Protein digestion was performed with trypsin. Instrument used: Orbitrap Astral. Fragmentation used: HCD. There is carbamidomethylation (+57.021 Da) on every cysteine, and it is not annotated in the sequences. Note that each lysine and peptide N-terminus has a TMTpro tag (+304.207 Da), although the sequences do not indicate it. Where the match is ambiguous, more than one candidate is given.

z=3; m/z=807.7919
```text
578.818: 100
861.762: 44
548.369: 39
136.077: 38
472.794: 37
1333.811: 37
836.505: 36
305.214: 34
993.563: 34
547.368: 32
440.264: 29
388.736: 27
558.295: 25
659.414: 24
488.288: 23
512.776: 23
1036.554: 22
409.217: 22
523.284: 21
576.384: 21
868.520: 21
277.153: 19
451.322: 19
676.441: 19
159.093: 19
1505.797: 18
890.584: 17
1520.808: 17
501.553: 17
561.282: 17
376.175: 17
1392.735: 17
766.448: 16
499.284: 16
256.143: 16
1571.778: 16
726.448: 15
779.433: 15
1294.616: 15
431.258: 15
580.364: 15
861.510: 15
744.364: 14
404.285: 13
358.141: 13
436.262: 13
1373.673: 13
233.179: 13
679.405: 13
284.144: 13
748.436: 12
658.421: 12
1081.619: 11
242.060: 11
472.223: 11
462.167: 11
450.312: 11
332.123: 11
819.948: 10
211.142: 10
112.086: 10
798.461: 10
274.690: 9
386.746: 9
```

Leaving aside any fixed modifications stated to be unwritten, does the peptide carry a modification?
Nope.

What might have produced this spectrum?
1) NFLSLNYLAEYLQPK	99%

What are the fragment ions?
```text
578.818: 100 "?"
861.762: 44 "?"
548.369: 39 "y2"
136.077: 38 "immonium Y"
472.794: 37 "?"
1333.811: 37 "?"
836.505: 36 "?"
305.214: 34 "cleaved tag"
993.563: 34 "b6"
547.368: 32 "?"
440.264: 29 "?"
388.736: 27 "?"
558.295: 25 "?"
659.414: 24 "y3-NH3"
488.288: 23 "?"
512.776: 23 "?"
1036.554: 22 "?"
409.217: 22 "?"
523.284: 21 "?"
576.384: 21 "?"
868.520: 21 "?"
277.153: 19 "?"
451.322: 19 "y1"
676.441: 19 "y3"
159.093: 19 "?"
1505.797: 18 "?"
890.584: 17 "?"
1520.808: 17 "?"
501.553: 17 "?"
561.282: 17 "?"
376.175: 17 "?"
1392.735: 17 "?"
766.448: 16 "b4"
499.284: 16 "?"
256.143: 16 "?"
1571.778: 16 "?"
726.448: 15 "?"
779.433: 15 "?"
1294.616: 15 "?"
431.258: 15 "?"
580.364: 15 "?"
861.510: 15 "b5-H2O"
744.364: 14 "?"
404.285: 13 "?"
358.141: 13 "?"
436.262: 13 "?"
1373.673: 13 "?"
233.179: 13 "?"
679.405: 13 "b3"
284.144: 13 "?"
748.436: 12 "b4-H2O"
658.421: 12 "y3-H2O"
1081.619: 11 "y6"
242.060: 11 "?"
472.223: 11 "?"
462.167: 11 "?"
450.312: 11 "?"
332.123: 11 "?"
819.948: 10 "y11-NH3^2"
211.142: 10 "?"
112.086: 10 "?"
798.461: 10 "?"
274.690: 9 "y2^2"
386.746: 9 "y4-NH3^2"
```